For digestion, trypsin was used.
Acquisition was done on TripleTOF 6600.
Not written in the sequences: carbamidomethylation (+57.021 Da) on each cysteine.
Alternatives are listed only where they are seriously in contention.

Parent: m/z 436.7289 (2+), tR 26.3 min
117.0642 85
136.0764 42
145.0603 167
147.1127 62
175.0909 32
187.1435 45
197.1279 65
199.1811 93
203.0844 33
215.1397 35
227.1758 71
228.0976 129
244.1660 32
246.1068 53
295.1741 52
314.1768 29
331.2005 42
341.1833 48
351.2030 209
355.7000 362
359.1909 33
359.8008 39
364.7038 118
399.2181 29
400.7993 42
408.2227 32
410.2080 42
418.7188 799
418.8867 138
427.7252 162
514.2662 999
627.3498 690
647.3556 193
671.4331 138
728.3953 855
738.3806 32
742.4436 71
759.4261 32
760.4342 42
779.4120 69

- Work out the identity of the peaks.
  y1 147.1127, y3 351.2030, y4 514.2662, y5 627.3498, y5^2+ 314.1768, y6 728.3953, y6^2+ 364.7038, y7^2+ 408.2227, b2 145.0603, b3 246.1068, b4 359.1909, y6-H2O^2+ 355.7000, y7-H2O^2+ 399.2181, b3-H2O 228.0976, b4-H2O 341.1833, a2 117.0642, p-H2O^2+ 427.7252, int. TL-CO 187.1435, int. TL-H2O 197.1279, int. TL 215.1397, immonium Y 136.0764

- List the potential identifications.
  GSTLYGFK
Est. probability: 99%
Other candidates: nothing close

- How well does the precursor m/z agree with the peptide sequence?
  The calculated value is m/z 436.7293, and the resulting error is -0.8 ppm.

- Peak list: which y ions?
  y1, y3, y4, y5, y6 and y7.